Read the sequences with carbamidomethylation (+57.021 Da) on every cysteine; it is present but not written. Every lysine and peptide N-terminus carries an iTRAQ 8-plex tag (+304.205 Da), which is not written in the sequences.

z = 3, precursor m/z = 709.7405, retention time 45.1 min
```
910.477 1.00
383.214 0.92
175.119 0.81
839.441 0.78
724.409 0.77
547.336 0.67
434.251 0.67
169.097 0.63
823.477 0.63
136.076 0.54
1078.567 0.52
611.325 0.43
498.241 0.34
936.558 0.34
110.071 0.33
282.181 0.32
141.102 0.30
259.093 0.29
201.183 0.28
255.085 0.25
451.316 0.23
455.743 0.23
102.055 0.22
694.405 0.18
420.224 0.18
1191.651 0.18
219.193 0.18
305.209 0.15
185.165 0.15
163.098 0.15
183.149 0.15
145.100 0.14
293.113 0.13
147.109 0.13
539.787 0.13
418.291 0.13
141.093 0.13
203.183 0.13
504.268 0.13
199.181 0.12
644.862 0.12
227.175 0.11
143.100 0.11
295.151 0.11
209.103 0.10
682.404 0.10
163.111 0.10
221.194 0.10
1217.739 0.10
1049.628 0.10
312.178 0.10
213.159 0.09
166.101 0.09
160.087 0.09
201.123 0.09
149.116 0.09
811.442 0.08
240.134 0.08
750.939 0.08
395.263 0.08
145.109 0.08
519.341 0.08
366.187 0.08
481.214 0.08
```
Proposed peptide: EIYEAPALLVLIDAHR (99%)
Modified residues: only the fixed ones
Formula: C91[13C]7H159N24[15N]O27
Precursor mass error: -2.1 ppm
Bond coverage: 13 of 15
Protein: Argininosuccinate synthase (argG, B0JM14)
Protein positions: 272-287
Species: Microcystis aeruginosa
Neutral mass: 2126.200 Da
Order not shown by the fragments: Y3-E4, P6-A7
Peak labels: 102.06 (imm E) | 110.07 (imm H) | 136.08 (imm Y) | 141.10 (internal AP-CO) | 169.10 (internal AP) | 175.12 (y1) | 185.17 (internal LV-CO) | 199.18 (internal LL-CO) | 209.10 (internal AH) | 213.16 (internal LV) | 227.18 (internal LL) | 240.13 (internal APA) | 282.18 (internal PAL) | 293.11 (internal YE) | 295.15 (y2-NH3) | 305.21 (cleaved tag) | 312.18 (y2) | 366.19 (y3-NH3) | 383.21 (y3) | 395.26 (internal PALL) | 434.25 (b1) | 481.21 (y4-NH3) | 498.24 (y4) | 519.34 (a2) | 547.34 (b2) | 611.33 (y5) | 682.40 (a3) | 724.41 (y6) | 823.48 (y7) | 839.44 (b4) | 910.48 (b5) | 936.56 (y8) | 1078.57 (b7) | 1191.65 (b8) | 1217.74 (y11)

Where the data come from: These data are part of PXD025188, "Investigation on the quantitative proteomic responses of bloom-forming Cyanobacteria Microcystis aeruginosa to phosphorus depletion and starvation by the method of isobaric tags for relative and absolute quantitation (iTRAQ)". Derived from Microcystis aeruginosa. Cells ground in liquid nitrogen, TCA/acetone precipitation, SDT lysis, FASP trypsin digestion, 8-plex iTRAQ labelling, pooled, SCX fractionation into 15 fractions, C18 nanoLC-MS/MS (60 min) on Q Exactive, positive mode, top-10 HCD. The peptides result from digestion with trypsin. Mass spectrometer: Q Exactive HF. Fragmentation method: HCD.